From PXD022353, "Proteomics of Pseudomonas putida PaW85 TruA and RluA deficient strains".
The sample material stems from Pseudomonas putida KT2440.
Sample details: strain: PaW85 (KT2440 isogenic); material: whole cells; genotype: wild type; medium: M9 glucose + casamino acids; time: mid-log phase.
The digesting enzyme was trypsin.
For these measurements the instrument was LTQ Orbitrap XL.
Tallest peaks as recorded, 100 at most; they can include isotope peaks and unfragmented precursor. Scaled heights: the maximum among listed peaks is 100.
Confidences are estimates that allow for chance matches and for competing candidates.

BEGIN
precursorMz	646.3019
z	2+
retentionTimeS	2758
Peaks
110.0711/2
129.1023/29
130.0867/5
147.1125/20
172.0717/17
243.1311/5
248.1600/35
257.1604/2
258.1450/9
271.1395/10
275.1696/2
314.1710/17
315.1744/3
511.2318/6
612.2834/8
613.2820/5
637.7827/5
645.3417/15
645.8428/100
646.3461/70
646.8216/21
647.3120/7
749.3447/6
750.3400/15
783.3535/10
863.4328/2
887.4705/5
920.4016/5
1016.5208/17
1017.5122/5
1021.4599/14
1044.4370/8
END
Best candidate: NGVTHGDFTDTK [0.99]
Monoisotopic mass: 1290.5840 Da
Precursor mass error: +4.0 ppm
From protein: Uncharacterized protein (PP_2292, Q88KJ8)
Measured neutral mass: 1290.589 Da
Residues whose order the peaks leave open: N1-G2, G6-D10
Annotated peaks:
imm. H 110.0711
y1-H2O 129.1023
y1-NH3 130.0867
y1 147.1125
b2 172.0717
y2 248.1600
int GVT 258.1450
b3 271.1395
y9^2 511.2318
p-NH3^2 637.7827
y7 783.3535
y8 920.4016
y9 1021.4599
b10 1044.4370